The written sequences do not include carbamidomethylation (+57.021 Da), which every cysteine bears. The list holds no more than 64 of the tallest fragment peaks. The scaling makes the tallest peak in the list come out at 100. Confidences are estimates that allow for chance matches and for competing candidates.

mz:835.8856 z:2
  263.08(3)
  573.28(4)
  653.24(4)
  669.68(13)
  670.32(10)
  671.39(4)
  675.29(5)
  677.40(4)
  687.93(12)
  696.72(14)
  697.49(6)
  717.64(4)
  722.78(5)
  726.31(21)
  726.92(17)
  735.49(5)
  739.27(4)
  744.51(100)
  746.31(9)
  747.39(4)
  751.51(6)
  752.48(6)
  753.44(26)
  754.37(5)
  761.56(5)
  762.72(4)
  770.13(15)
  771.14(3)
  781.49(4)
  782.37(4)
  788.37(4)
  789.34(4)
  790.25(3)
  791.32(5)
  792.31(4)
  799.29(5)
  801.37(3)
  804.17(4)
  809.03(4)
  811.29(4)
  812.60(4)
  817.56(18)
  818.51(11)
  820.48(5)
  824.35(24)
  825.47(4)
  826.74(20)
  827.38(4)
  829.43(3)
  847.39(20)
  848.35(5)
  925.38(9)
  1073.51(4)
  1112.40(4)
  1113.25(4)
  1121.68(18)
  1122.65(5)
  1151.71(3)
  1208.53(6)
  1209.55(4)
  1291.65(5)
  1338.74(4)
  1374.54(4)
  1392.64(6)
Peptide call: LGYEGPETPEAM(ox)TLF
Reliability: high
Alternatives: none
Modified residues: oxidation on M12
Precursor error: +1.3 ppm
Explained intensity: 23%
Source protein: Uncharacterized electron transport protein YkgF (ykgF, P77536)
Organism: Escherichia coli
Peak assignments:
  263.08(3) [unassigned]
  573.28(4) [unassigned]
  653.24(4) [unassigned]
  669.68(13) [unassigned]
  670.32(10) [unassigned]
  671.39(4) [unassigned]
  675.29(5) [unassigned]
  677.40(4) [unassigned]
  687.93(12) [unassigned]
  696.72(14) [unassigned]
  697.49(6) [unassigned]
  717.64(4) [unassigned]
  722.78(5) [unassigned]
  726.31(21) [unassigned]
  726.92(17) [unassigned]
  735.49(5) [unassigned]
  739.27(4) [unassigned]
  744.51(100) [unassigned]
  746.31(9) [b7]
  747.39(4) [b7 iso1]
  751.51(6) [unassigned]
  752.48(6) [unassigned]
  753.44(26) [unassigned]
  754.37(5) [unassigned]
  761.56(5) [unassigned]
  762.72(4) [unassigned]
  770.13(15) [unassigned]
  771.14(3) [unassigned]
  781.49(4) [unassigned]
  782.37(4) [unassigned]
  788.37(4) [unassigned]
  789.34(4) [unassigned]
  790.25(3) [unassigned]
  791.32(5) [unassigned]
  792.31(4) [unassigned]
  799.29(5) [unassigned]
  801.37(3) [unassigned]
  804.17(4) [unassigned]
  809.03(4) [unassigned]
  811.29(4) [unassigned]
  812.60(4) [unassigned]
  817.56(18) [unassigned]
  818.51(11) [unassigned]
  820.48(5) [unassigned]
  824.35(24) [y7]
  825.47(4) [y7 iso1]
  826.74(20) [parent-H2O^2]
  827.38(4) [unassigned]
  829.43(3) [b8-H2O]
  847.39(20) [b8]
  848.35(5) [b8 iso1]
  925.38(9) [y8]
  1073.51(4) [b10]
  1112.40(4) [unassigned]
  1113.25(4) [unassigned]
  1121.68(18) [unassigned]
  1122.65(5) [unassigned]
  1151.71(3) [unassigned]
  1208.53(6) [y11]
  1209.55(4) [y11 iso1]
  1291.65(5) [b12]
  1338.74(4) [unassigned]
  1374.54(4) [b13-H2O]
  1392.64(6) [b13]

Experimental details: Sample from Escherichia coli. Sample details: method: C18 nanoLC, Orbitrap Fusion Lumos, positive mode, DDA CID. Cleaved with trypsin. Fragmentation mode: CID. Fragment masses are of low resolution, good to about 0.5 m/z.